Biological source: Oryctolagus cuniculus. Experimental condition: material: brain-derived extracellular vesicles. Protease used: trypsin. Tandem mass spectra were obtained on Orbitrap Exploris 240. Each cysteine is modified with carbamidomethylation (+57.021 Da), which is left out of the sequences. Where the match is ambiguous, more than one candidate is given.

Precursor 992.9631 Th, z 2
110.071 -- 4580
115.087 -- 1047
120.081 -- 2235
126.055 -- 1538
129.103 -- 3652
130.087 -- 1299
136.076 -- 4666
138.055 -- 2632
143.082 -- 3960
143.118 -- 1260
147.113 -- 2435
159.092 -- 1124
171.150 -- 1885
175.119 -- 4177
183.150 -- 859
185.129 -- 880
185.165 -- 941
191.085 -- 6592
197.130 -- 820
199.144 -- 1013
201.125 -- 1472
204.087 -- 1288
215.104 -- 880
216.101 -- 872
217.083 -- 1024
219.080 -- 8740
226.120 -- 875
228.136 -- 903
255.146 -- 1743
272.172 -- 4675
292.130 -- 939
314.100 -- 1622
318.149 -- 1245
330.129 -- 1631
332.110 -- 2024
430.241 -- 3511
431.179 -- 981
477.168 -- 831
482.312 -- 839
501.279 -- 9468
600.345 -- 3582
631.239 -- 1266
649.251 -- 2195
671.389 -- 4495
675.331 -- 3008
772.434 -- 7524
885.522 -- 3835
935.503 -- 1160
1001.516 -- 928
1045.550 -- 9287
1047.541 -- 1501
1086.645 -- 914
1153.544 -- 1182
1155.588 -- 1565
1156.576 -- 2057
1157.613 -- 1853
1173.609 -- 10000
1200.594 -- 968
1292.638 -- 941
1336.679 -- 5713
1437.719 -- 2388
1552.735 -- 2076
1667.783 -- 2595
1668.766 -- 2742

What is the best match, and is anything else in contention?
SMVDDTYQCLTAVAGTPR (confident)

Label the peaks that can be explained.
y11: 1173.609
y5: 501.279
y10: 1045.550
b2: 219.080
y8: 772.434
a2: 191.085
y12: 1336.679
y2: 272.172
Y immonium: 136.076
y7: 671.389
y1: 175.119
y9: 885.522
y6: 600.345
y4: 430.241
y15: 1667.783
y13: 1437.719
b6: 649.251
y14: 1552.735
y11-17: 1156.576
internal DDT: 332.110
y2-17: 255.146
internal VDD: 330.129
internal DDT-18: 314.100
y11-18: 1155.588
b6-18: 631.239
b3: 318.149
internal DT: 217.083
internal VDDT: 431.179
internal YQ: 292.130
internal VAG: 228.136
internal VD: 215.104

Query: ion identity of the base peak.
The identity of the m/z 1173.609 peak is y11: the last 11 residues (QCLTAVAGTPR), charge 1+.

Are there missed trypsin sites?
Zero.

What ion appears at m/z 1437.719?
The signal at m/z 1437.719 corresponds to y13, namely the last 13 residues (TYQCLTAVAGTPR), charge 1+.

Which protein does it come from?
Neurochondrin (NCDN, G1T4X0), residues 150 to 167.